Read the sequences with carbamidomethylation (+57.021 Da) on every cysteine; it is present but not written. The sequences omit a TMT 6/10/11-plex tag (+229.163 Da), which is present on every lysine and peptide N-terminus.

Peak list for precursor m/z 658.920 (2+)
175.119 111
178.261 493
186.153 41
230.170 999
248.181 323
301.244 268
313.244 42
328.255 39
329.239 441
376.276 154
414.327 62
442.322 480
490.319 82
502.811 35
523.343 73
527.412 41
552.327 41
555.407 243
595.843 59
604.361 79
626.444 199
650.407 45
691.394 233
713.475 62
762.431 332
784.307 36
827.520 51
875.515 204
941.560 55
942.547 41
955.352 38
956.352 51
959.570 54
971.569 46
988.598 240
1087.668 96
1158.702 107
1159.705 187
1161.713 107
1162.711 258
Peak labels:
376.28  y1 +K
490.32  y2 +N
604.36  y3 +N
691.39  y4 +S
762.43  y5 +A
875.52  y6 +I
988.60  y7 +L
329.24  b1 +V
442.32  b2 +L
555.41  b3 +I
626.44  b4 +A
713.48  b5 +S
827.52  b6 +N
941.56  b7 +N
971.57  y7-NH3
301.24  a1
414.33  a2
527.41  a3
650.41  p-NH3^2
230.17  cleaved tag
Match: VLIASNNK
Estimated probability: 99%
Alternative assignments: none
Elemental formula: C53[13C]8H107N13[15N]2O16
Calculated mass: 1315.8229 Da
Matched intensity: 66%
Bond coverage: 7 of 7
Measured neutral mass: 1315.825 Da
Order taken from the database: none

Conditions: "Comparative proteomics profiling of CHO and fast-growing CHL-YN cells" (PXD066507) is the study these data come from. Species sampled: Cricetulus griseus. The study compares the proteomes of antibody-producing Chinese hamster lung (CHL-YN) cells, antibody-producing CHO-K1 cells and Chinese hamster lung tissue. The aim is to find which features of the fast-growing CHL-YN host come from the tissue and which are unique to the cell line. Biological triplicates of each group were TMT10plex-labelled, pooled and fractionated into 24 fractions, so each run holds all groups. For digestion, trypsin was used. Recorded with HCD fragmentation (instrument: Orbitrap Fusion Lumos).